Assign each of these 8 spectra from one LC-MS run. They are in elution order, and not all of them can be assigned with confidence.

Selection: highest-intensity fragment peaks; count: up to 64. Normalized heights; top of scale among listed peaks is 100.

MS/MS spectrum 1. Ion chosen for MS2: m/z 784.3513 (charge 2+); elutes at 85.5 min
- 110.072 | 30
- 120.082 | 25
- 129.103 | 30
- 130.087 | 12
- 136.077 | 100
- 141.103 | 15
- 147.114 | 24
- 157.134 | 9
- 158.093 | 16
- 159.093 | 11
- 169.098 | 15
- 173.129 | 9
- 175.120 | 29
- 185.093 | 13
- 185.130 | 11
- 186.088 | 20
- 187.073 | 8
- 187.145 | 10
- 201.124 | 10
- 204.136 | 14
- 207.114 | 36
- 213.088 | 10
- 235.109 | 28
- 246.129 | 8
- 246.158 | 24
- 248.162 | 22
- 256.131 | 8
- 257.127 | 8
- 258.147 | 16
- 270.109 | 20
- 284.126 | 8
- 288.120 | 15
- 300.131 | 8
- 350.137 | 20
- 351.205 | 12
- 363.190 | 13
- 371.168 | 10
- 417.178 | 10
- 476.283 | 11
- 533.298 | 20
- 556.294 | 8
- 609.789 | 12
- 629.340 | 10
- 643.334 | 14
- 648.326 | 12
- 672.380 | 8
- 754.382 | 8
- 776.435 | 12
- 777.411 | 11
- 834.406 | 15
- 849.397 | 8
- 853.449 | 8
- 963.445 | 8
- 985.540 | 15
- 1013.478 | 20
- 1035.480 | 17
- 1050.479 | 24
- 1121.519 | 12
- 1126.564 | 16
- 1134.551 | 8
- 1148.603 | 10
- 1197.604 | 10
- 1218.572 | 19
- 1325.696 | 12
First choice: unidentified

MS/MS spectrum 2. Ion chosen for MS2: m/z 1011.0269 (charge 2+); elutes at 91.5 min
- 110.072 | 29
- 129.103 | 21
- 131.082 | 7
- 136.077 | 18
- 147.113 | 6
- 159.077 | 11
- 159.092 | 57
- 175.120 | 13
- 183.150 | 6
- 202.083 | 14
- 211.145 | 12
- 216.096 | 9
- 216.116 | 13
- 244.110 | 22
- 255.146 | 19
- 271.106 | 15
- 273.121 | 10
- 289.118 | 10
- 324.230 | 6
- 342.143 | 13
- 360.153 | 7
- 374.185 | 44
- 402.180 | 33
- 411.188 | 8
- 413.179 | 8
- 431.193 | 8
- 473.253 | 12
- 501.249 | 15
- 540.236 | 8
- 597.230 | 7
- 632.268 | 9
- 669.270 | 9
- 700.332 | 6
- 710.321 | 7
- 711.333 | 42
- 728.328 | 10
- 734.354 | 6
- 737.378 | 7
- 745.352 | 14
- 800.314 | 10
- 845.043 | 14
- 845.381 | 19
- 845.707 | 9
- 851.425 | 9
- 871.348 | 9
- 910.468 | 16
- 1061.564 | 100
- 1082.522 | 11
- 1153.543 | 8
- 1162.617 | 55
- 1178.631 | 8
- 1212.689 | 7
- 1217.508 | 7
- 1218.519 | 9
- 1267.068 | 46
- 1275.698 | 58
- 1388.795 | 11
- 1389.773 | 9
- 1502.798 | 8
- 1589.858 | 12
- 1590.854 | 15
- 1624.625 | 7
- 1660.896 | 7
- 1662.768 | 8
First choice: SNSAASNILTPLNTSSSSIR isolated at M+1 (prob. 0.99)
Ion assignments: y1 (175.120), y7 (737.378), y8 (851.425), y10 (1061.564), y11 (1162.617), y12 (1275.698), y15 (1589.858), y16 (1660.896), b2 (202.083), b3 (289.118), b4 (360.153), b5 (431.193), b7 (632.268), b8 (745.352), b3-H2O (271.106), b4-H2O (342.143), b5-H2O (413.179), b8-NH3 (728.328), NSA internal (273.121), y15 13C (1590.854)

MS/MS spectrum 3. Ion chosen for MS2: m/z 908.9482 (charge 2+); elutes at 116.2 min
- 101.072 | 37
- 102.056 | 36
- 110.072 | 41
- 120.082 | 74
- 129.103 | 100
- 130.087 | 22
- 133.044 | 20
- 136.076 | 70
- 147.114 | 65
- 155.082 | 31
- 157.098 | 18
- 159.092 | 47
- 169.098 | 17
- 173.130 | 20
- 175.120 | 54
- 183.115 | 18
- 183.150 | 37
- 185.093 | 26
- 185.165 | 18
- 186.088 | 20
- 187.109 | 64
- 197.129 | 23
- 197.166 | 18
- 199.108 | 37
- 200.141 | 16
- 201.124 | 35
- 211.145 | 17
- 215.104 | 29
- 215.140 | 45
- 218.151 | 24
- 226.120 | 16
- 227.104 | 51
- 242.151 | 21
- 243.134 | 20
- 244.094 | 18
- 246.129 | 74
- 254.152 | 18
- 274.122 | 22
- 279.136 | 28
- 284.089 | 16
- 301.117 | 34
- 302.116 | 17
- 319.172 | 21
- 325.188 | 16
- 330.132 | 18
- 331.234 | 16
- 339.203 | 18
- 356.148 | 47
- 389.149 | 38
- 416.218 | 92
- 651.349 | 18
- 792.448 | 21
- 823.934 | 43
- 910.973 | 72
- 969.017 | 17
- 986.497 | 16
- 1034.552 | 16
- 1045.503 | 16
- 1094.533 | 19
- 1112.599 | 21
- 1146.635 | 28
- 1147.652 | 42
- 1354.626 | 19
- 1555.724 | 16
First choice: C(+57.02)IDWQIQVLQDPGDK isolated at M+2 (prob. 0.65)
Ion assignments: y1 (147.114), y4 (416.218), y10 (1112.599), b2 (274.122), b3 (389.149), y1-H2O (129.103), y1-NH3 (130.087), a1 (133.044), a2 (246.129), imm. Q (101.072), imm. W (159.092)

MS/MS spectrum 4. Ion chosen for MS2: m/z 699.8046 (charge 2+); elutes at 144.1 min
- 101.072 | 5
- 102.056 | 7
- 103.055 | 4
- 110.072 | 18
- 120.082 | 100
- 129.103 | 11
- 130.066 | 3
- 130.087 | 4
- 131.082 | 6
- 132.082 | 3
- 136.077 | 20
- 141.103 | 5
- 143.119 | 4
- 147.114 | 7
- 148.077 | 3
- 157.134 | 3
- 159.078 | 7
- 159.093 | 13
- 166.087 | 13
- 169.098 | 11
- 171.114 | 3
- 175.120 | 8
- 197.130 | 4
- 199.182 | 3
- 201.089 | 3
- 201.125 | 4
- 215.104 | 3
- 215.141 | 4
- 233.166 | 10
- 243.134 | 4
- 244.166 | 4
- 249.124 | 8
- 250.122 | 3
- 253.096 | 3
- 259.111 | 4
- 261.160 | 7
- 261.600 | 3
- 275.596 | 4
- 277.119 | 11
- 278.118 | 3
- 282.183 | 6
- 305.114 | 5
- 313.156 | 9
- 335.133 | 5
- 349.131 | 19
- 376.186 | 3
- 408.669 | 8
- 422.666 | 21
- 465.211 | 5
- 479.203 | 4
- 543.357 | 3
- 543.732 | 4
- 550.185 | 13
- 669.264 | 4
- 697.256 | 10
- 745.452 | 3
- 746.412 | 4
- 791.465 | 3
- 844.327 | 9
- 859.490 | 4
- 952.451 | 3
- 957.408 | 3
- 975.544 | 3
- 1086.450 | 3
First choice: HDC(+57.02)HFFIEFF (prob. 0.99)
Ion assignments: y1 (166.087), y2 (313.156), b2 (253.096), b4 (550.185), b5 (697.256), b5(2+) (349.131), b6 (844.327), b6(2+) (422.666), b7 (957.408), b8 (1086.450), b8(2+) (543.732), y1-H2O (148.077), a5 (669.264), IE-CO internal (215.141), FI-CO internal (233.166), IE internal (243.134), EF-CO internal (249.124), EF-H2O internal (259.111), FI internal (261.160), EF internal (277.119), imm. E (102.056), imm. H (110.072), imm. F (120.082)

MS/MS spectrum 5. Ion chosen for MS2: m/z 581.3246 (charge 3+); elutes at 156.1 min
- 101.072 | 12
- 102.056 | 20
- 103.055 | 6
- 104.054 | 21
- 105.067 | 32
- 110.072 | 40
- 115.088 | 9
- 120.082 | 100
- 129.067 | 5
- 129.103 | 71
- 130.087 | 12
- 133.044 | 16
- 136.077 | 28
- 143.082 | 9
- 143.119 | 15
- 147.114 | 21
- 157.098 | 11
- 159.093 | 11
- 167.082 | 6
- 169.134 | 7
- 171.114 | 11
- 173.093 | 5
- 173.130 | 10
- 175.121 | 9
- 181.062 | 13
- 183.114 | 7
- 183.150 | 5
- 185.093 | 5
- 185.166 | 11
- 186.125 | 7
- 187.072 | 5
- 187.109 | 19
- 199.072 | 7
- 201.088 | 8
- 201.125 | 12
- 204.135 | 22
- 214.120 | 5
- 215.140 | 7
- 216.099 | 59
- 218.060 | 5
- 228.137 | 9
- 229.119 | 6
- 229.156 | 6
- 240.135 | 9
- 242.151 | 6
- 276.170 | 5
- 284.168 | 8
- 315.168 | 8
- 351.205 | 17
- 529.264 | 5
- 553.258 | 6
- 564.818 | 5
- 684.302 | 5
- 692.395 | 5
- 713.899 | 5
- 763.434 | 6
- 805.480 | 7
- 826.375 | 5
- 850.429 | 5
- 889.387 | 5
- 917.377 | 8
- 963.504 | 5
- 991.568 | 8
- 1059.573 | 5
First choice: SQVIANHWLDLLFGK isolated at M+1 (prob. 0.99)
Ion assignments: y1 (147.114), y2 (204.135), y3 (351.205), y6 (692.395), y7 (805.480), y8 (991.568), y9(2+) (564.818), y12(2+) (713.899), y13(2+) (763.434), b2 (216.099), b3 (315.168), y1-H2O (129.103), y1-NH3 (130.087), y2-H2O (186.125), y2-NH3 (187.109), b2-NH3 (199.072), LD-CO internal (201.125), QV internal (228.137), LD internal (229.119), imm. Q (101.072), imm. H (110.072), imm. F (120.082), imm. W (159.093)

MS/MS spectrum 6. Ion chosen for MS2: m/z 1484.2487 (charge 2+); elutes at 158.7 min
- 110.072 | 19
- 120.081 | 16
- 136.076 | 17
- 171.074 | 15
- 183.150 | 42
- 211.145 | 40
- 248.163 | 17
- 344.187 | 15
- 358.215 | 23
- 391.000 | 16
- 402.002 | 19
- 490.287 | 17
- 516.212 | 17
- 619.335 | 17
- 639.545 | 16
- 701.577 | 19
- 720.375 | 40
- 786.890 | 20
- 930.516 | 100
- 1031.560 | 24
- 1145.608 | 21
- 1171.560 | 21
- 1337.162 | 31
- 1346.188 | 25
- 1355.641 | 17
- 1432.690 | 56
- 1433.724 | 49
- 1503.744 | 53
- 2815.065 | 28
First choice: YLPLFNNC(+57.02)LTNLAGTENTPITELETK isolated at M+1 (prob. 0.45); or YLPLFN(+0.98)NC(+57.02)LTNLAGTENTPITELETK (prob. 0.15); or YLPLFNN(+0.98)C(+57.02)LTNLAGTENTPITELETK (prob. 0.15); or YLPLFNNC(+57.02)LTN(+0.98)LAGTENTPITELETK (prob. 0.15)
Deamidation and a 13C precursor both add about 1 Da.
Ion assignments (best match): y2 (248.163), y4 (490.287), y5 (619.335), y6 (720.375), y8 (930.516), y9 (1031.560), y10 (1145.608), y13 (1432.690), y14 (1503.744), y24-NH3(2+) (1337.162), LP-CO internal (183.150), LP internal (211.145), PLF internal (358.215), imm. F (120.081), imm. Y (136.076)

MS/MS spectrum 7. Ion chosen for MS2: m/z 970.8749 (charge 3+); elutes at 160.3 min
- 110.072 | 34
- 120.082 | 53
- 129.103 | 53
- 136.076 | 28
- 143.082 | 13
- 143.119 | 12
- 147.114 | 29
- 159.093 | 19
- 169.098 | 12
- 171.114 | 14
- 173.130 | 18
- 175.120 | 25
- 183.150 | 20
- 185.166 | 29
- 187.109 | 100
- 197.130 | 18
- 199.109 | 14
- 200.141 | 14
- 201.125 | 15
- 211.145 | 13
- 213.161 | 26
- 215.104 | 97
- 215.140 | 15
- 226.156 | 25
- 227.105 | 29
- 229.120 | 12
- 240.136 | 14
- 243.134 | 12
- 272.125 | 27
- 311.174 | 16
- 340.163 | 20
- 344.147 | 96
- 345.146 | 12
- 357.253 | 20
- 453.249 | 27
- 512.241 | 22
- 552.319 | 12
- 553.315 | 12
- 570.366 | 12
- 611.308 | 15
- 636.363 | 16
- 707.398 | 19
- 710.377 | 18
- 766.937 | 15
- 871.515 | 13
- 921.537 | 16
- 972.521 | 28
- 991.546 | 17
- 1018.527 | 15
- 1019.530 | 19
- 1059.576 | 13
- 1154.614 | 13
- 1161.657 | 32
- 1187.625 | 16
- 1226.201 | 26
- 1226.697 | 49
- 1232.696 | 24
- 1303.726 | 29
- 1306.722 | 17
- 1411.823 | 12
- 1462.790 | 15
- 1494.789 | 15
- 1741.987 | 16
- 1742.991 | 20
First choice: DVELPELGDVVPLPKPIGEPVGNWPLK isolated at M+3 (prob. 0.80)
Ion assignments: y1 (147.114), y3 (357.253), y12 (1306.722), y16 (1741.987), y16(2+) (871.515), y23(2+) (1226.201), b2 (215.104), b3 (344.147), y1-H2O (129.103), a2 (187.109), GDV internal (272.125), PELGD internal (512.241), PELGDV internal (611.308), imm. W (159.093), y23(2+) 13C (1226.697), y16 13C (1742.991)

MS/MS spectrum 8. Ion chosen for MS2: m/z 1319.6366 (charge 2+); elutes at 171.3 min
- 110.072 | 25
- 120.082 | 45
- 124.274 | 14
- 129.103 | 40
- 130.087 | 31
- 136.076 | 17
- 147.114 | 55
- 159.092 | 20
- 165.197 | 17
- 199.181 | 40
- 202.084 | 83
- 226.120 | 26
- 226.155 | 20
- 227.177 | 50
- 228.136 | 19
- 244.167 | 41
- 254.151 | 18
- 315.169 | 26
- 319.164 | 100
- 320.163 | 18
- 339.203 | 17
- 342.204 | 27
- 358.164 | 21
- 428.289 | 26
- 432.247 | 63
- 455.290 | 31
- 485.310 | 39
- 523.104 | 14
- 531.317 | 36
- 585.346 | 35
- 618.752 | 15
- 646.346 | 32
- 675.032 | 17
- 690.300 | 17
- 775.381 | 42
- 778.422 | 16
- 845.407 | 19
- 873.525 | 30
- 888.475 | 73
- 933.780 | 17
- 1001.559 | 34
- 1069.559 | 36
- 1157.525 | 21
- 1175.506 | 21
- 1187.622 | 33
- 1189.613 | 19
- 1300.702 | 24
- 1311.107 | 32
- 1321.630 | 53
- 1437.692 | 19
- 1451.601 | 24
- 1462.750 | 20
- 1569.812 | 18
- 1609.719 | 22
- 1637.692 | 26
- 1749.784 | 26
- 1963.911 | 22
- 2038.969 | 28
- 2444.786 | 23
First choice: SNLSEFTGDSHFQWIIEDVLGDK isolated at M+1 (prob. 0.98)
Ion assignments: y1 (147.114), y3 (319.164), y4 (432.247), y5 (531.317), y6 (646.346), y7 (775.381), y8 (888.475), y9 (1001.559), b2 (202.084), b3 (315.169), b11 (1175.506), b15 (1749.784), y1-H2O (129.103), y1-NH3 (130.087), II-CO internal (199.181), II internal (227.177), NL internal (228.136), IED internal (358.164), imm. H (110.072), imm. F (120.082), imm. W (159.092)

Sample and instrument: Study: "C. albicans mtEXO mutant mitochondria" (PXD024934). Origin (species): Candida albicans. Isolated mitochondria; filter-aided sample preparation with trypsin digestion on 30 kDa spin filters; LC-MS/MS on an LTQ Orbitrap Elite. Conditions of this sample: material: isolated mitochondria; extract: FASP trypsin digest. Peptides were produced with trypsin as the protease. Fragmentation was carried out by HCD, with LTQ Orbitrap Elite as the instrument.